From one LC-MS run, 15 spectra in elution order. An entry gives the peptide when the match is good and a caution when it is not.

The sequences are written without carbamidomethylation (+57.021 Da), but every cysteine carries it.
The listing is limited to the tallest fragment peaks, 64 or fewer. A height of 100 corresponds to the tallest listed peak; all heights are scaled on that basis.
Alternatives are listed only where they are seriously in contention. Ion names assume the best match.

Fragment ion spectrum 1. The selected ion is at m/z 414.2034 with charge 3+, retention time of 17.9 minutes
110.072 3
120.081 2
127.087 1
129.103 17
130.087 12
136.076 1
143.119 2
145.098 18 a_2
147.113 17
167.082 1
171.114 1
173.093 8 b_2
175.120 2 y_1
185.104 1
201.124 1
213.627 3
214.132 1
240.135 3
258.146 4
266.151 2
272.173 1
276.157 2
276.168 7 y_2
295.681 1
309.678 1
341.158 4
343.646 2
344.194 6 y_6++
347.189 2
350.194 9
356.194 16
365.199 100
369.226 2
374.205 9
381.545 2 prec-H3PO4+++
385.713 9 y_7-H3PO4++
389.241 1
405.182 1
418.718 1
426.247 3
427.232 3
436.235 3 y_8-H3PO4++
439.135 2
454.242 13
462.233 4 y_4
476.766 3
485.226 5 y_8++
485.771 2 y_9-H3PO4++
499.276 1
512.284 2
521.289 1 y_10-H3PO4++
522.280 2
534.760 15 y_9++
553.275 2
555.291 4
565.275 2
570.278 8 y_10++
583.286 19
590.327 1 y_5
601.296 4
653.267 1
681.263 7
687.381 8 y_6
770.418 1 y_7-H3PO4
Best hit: TAVTT[+79.9663]PKGETR
Reliability: 98%

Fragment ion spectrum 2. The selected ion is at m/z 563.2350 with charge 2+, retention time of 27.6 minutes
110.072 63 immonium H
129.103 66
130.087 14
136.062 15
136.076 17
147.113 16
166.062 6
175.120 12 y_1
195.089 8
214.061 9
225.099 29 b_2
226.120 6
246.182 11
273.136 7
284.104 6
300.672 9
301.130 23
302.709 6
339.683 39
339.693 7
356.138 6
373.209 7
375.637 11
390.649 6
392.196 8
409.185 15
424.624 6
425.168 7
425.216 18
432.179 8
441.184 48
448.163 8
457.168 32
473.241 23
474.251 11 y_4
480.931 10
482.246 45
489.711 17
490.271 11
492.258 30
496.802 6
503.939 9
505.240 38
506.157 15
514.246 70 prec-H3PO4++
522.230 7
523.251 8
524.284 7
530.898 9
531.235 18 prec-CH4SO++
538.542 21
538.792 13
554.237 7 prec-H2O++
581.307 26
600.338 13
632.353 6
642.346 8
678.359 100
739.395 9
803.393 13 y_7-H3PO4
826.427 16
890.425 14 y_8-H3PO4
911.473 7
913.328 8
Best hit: HSIS[+79.9663]M[+15.9949]PAMR
Reliability: 95%

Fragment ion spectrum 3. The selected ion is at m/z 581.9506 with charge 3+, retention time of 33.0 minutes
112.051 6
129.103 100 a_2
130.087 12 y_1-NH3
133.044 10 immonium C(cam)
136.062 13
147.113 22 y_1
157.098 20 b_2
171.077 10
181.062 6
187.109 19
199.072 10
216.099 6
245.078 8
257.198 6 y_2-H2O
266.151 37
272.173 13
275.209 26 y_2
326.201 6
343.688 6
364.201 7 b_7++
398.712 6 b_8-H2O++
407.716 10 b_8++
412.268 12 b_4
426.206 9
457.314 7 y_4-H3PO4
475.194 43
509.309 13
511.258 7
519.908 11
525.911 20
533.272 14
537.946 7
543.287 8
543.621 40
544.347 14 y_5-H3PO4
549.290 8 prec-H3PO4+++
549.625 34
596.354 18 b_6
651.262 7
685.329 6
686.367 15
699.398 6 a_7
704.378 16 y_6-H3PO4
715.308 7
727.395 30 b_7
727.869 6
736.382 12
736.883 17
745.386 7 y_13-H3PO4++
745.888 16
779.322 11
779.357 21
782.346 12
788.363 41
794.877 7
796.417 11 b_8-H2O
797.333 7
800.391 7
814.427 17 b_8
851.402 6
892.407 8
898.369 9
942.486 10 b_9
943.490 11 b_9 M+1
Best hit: GVVRPSMSQCSS[+79.9663]LKK
Reliability: 75%
Competing matches: GVVRPSMSQCS[+79.9663]SLKK (confidence 25%)

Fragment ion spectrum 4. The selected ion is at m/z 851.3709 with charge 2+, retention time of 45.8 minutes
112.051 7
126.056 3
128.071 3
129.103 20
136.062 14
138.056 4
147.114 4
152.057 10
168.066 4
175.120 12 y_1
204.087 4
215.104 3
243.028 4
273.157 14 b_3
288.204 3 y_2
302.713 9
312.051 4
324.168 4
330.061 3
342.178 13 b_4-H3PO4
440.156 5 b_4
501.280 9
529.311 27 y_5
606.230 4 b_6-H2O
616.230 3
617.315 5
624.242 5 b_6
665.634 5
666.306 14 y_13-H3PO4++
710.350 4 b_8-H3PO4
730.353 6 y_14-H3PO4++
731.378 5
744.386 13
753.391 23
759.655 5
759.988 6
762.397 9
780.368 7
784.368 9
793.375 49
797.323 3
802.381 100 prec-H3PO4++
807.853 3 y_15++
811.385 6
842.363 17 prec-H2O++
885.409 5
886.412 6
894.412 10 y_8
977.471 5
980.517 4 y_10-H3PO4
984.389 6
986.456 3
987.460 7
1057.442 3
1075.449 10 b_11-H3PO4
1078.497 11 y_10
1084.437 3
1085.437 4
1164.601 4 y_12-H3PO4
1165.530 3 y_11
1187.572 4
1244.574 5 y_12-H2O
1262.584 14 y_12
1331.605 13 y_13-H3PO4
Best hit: SGKS[+79.9663]PSPSPTS[+79.9663]PGSLR
Reliability: 90%
Competing matches: SGKS[+79.9663]PSPSPT[+79.9663]SPGSLR (confidence 5%)

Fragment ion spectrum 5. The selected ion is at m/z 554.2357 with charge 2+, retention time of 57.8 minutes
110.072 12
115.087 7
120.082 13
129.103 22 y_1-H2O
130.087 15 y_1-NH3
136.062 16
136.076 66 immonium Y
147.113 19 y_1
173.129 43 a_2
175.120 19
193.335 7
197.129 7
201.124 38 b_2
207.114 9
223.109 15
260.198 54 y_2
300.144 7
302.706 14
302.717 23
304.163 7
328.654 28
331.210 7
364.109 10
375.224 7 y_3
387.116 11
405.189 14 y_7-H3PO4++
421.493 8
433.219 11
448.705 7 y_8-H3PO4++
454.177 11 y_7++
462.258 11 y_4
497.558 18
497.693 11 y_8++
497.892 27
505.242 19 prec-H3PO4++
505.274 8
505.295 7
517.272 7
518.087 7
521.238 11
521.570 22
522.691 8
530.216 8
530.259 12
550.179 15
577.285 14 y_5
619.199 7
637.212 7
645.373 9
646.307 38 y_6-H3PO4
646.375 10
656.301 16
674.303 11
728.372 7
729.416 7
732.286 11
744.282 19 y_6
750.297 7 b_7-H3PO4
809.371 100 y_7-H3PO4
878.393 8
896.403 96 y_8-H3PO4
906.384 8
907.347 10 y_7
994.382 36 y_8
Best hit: LSYS[+79.9663]DSDLK
Reliability: 99%

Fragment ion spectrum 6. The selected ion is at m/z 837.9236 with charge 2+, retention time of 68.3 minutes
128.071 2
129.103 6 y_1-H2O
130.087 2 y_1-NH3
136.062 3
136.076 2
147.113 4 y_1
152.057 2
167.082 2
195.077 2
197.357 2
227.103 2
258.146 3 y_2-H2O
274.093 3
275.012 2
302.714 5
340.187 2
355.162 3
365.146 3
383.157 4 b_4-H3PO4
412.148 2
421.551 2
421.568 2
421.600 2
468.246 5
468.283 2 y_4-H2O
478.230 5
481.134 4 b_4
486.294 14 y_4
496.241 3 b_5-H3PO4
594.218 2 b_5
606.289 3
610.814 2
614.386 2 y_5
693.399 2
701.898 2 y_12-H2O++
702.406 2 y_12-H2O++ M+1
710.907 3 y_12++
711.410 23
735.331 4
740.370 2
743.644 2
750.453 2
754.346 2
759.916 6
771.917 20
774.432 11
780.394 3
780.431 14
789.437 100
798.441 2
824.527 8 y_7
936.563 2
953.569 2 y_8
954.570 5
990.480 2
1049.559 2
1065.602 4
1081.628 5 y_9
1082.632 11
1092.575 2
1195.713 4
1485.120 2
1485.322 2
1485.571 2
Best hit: SS[+79.9663]PEIQEPIKPLEK
Reliability: 55%
Competing matches: S[+79.9663]SPEIQEPIKPLEK (confidence 40%)

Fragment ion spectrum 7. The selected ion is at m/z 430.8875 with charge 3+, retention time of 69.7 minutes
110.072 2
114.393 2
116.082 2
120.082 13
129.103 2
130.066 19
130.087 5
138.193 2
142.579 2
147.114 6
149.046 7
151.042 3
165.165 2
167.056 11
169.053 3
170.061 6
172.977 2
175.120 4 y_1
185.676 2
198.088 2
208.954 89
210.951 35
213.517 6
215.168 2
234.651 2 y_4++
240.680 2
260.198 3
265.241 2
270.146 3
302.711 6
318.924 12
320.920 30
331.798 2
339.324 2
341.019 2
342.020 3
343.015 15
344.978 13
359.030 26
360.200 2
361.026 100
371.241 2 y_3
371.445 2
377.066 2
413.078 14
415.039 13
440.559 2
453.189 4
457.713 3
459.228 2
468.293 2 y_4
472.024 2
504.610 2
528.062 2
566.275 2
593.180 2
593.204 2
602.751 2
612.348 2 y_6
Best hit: STS[+79.9663]PIIGSPPVR
Reliability: 55%
Competing matches: S[+79.9663]TSPIIGSPPVR (confidence 15%); ST[+79.9663]SPIIGSPPVR (confidence 10%); STSPIIGS[+79.9663]PPVR (confidence 5%)

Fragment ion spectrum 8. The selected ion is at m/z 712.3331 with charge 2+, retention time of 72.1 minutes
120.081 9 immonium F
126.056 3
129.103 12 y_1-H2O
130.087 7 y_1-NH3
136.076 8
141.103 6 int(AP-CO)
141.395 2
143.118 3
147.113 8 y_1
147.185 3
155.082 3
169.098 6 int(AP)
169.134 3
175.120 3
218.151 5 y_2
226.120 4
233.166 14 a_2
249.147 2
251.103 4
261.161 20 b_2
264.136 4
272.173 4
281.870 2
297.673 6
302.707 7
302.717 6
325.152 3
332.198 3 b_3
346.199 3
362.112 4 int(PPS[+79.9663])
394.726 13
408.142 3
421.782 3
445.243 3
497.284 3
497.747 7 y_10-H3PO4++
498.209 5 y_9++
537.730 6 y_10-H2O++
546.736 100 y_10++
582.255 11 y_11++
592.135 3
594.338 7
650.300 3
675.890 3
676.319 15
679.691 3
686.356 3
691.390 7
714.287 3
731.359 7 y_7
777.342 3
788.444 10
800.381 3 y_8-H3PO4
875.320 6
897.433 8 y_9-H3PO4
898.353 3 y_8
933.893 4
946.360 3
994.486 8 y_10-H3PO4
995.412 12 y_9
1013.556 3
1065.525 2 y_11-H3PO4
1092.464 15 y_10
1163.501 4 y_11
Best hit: LFAPPS[+79.9663]PETGEAK
Reliability: 99%

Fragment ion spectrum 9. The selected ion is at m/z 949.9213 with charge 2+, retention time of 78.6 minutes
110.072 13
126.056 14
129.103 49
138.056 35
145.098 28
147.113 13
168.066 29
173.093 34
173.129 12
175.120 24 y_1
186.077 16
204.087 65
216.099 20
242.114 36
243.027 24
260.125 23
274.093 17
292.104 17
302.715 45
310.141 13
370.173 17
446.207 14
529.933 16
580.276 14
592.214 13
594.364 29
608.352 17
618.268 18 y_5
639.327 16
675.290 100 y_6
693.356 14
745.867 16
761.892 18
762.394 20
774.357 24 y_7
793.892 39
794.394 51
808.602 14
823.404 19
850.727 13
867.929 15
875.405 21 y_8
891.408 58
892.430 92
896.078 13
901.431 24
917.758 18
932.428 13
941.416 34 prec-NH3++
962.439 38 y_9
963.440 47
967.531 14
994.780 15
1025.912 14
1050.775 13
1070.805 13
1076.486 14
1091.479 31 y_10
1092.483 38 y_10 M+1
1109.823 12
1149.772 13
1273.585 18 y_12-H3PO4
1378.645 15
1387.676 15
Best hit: QASQLS[+79.9663]LESTVGPCGER
Reliability: 90%
Competing matches: QAS[+79.9663]QLSLESTVGPCGER (confidence 5%)

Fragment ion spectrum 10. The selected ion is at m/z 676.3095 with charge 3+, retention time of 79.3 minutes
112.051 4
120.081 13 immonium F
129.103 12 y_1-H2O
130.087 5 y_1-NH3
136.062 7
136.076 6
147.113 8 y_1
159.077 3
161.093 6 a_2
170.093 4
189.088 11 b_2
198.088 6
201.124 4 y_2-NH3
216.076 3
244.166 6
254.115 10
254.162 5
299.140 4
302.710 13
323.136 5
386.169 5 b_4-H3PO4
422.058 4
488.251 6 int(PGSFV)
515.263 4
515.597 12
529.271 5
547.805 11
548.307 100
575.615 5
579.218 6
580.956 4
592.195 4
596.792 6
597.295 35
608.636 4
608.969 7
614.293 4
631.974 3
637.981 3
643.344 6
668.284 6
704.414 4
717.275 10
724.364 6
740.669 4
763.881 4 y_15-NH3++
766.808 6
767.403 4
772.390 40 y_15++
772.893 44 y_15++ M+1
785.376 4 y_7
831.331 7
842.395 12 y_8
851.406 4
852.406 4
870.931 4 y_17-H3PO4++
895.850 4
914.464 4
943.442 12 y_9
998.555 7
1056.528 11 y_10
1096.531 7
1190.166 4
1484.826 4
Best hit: STT[+79.9663]NPGSFVLTGMHNGQAK
Reliability: 85%

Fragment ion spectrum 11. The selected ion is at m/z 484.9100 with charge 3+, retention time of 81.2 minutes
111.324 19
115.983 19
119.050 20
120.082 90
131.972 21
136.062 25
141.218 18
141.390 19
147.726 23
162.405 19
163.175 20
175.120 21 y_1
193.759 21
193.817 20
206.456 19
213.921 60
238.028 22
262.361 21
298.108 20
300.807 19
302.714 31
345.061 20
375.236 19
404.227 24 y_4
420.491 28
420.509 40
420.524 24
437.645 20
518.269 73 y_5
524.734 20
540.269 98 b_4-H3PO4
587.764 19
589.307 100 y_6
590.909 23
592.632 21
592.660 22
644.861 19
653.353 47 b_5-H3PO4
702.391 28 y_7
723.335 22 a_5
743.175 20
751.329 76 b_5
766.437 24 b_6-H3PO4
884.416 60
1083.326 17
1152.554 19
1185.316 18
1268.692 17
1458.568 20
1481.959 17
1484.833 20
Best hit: RWS[+79.9663]QLLANSAAR
Reliability: 99%

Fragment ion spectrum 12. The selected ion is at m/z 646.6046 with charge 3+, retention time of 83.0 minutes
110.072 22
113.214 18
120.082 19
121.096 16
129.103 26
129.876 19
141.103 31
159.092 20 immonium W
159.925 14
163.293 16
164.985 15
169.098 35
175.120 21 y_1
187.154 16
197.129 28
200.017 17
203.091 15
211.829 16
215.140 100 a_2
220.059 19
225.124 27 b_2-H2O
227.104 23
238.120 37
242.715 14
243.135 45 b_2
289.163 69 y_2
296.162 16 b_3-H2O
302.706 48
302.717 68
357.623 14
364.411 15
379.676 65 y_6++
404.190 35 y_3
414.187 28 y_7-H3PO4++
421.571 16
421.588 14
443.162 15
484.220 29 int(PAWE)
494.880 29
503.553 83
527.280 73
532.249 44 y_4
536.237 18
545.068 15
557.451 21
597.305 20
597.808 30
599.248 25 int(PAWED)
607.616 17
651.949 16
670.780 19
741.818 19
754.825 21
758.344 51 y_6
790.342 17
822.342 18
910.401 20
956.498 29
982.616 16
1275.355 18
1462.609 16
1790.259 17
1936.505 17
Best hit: ELAPAWEDTS[+79.9663]PEQDNR
Reliability: 85%

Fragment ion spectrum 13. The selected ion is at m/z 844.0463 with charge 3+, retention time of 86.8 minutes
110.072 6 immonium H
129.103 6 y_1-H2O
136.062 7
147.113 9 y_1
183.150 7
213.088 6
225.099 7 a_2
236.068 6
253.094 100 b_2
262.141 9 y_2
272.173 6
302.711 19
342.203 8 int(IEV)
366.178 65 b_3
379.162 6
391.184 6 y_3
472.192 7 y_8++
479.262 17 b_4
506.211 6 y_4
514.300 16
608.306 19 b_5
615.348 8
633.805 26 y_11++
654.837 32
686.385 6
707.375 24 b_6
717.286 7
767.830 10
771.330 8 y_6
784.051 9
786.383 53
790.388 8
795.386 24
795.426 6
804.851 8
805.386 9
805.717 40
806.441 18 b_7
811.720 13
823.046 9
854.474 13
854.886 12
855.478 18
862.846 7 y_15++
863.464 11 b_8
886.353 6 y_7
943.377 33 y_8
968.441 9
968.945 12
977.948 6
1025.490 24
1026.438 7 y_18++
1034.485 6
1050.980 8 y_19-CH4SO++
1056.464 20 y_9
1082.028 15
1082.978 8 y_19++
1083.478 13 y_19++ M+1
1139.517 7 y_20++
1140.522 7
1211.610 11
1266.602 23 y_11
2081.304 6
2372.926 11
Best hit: DHIIEVVGSS[+79.9663]M[+15.9949]PLIGDHQDEDK
Reliability: 50%
Competing matches: DHIIEVVGS[+79.9663]SM[+15.9949]PLIGDHQDEDK (confidence 50%)

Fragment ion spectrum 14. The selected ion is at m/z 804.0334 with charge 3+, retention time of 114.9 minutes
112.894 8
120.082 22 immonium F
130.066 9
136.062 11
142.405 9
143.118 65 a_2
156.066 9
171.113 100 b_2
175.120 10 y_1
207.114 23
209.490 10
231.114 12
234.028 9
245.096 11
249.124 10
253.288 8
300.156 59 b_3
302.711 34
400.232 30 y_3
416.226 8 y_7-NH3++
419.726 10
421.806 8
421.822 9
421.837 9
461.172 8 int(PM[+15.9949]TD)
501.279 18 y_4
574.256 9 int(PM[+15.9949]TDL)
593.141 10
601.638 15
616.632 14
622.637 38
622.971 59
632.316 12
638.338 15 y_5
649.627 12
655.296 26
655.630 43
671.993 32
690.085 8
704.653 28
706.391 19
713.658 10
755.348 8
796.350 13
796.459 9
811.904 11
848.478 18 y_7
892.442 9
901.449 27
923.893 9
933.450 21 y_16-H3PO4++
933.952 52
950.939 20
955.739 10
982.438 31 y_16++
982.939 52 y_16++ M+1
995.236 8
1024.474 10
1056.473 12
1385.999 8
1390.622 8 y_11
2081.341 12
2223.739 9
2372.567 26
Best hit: GLEFPM[+15.9949]TDLDM[+15.9949]LS[+79.9663]PIHTPQR
Reliability: 90%

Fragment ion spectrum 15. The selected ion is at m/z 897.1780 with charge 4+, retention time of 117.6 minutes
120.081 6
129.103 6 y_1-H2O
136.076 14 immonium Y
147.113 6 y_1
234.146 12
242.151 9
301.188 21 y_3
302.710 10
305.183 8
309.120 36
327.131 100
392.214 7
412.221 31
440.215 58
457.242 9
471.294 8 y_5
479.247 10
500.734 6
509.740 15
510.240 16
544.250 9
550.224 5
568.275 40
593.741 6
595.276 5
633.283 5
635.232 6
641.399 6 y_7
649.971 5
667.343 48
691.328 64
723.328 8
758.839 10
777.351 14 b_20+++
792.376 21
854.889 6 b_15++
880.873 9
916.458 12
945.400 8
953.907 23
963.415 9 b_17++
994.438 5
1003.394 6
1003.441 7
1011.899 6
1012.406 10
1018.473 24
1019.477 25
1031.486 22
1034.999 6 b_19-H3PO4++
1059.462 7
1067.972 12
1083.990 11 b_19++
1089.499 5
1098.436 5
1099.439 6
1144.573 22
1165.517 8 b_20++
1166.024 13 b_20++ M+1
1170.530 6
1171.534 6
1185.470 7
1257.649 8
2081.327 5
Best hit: DPDSSKT[+79.9663]PPQRPPPQGCLQYILDCNGIAVGPK
Reliability: 50%
Competing matches: DPDS[+79.9663]SKTPPQRPPPQGCLQYILDCNGIAVGPK (confidence 20%); DPDSS[+79.9663]KTPPQRPPPQGCLQYILDCNGIAVGPK (confidence 15%)

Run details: Source species: Homo sapiens. Enzyme: trypsin. Run on Q Exactive HF, fragmented with HCD.